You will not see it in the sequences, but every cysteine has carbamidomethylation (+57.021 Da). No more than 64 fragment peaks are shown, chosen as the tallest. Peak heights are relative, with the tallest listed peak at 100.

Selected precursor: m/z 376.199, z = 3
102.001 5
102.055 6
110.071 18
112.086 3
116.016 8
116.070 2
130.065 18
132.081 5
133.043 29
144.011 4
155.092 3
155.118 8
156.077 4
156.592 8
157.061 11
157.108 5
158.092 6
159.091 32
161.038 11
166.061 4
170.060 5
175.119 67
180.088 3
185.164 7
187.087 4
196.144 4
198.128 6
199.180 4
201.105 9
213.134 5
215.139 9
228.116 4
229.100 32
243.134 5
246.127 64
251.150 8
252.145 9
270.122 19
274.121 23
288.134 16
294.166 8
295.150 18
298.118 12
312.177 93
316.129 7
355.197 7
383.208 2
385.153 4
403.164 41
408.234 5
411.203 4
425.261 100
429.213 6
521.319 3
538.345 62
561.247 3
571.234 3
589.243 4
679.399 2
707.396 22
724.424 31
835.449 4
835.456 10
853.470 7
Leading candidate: CLEWLIHR
Match confidence: confident
Calculated monoisotopic mass: 1125.5753 Da
Share of listed intensity explained: 79%
Bonds covered: 6 of 7
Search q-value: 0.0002
Order not fixed by the main ion series: C1-L2
Identified fragments:
175.119  y1
312.177  y2
156.592  y2++
425.261  y3
213.134  y3++
538.345  y4
724.424  y5
853.470  y6
274.121  b2
403.164  b3
589.243  b4
157.108  y1-H2O
158.092  y1-NH3
294.166  y2-H2O
295.150  y2-NH3
408.234  y3-NH3
521.319  y4-NH3
707.396  y5-NH3
835.456  y6-H2O
385.153  b3-H2O
571.234  b4-H2O
133.043  a1
246.127  a2
561.247  a4
215.139  int. LE-CO
243.134  int. LE
251.150  int. IH
288.134  int. EW-CO
298.118  int. EW-H2O
316.129  int. EW
411.203  int. LEW-H2O
429.213  int. LEW
102.055  imm. E
110.071  imm. H
112.086  imm. R-NH3
159.091  imm. W

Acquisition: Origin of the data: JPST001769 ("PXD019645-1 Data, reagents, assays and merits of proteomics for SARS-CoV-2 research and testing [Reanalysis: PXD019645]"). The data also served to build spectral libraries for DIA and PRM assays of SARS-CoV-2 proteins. Proteins were proteolysed with trypsin. Run on Orbitrap Fusion Lumos.